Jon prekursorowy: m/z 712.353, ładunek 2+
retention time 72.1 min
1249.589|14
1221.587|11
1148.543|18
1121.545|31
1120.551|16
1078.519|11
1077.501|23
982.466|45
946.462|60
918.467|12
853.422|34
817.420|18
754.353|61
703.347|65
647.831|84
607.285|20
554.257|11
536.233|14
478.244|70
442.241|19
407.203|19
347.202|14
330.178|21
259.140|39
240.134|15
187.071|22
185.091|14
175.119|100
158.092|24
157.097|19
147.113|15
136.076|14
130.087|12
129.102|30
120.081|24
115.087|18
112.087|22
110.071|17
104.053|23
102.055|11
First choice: EGVREVFEMATR
Confidence: 99%
Elemental formula: C60H98N18O20S
Share of listed intensity explained: 87%
Backbone bonds with an ion: 10 of 11
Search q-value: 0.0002
Source protein: Rho-related GTP-binding protein RhoC (RHOC, P08134)
Position in protein: 165-176
Fragment ions: 102.055 = a1, 104.053 = immonium M, 112.087 = immonium R-NH3, 120.081 = immonium F, 129.102 = int. GV-CO, 157.097 = int. GV, 158.092 = y1-NH3, 175.119 = y1, 187.071 = b2, 259.140 = y2-NH3, 330.178 = y3-NH3, 347.202 = y3, 442.241 = b4, 478.244 = y4, 554.257 = b5-NH3, 607.285 = y5, 647.831 = y11^2+, 703.347 = prec-H2O^2+, 754.353 = y6, 817.420 = b7, 853.422 = y7, 918.467 = a8, 946.462 = b8, 982.466 = y8, 1077.501 = b9, 1120.551 = y9-H2O, 1121.545 = y9-NH3, 1148.543 = b10, 1221.587 = a11, 1249.589 = b11

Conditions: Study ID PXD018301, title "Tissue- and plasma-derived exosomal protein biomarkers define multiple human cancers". Species in the dataset: Homo sapiens and Mus musculus. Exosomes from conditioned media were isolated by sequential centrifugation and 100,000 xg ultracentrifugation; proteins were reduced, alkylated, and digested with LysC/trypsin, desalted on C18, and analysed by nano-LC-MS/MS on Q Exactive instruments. Conditions of this sample: strain: Pan02 (pancreatic cancer cell line); material: exosomes from cell culture supernatant; extract: sequential ultracentrifugation, tryptic digest. Enzymatic digestion was performed using trypsin. Fragmented by HCD.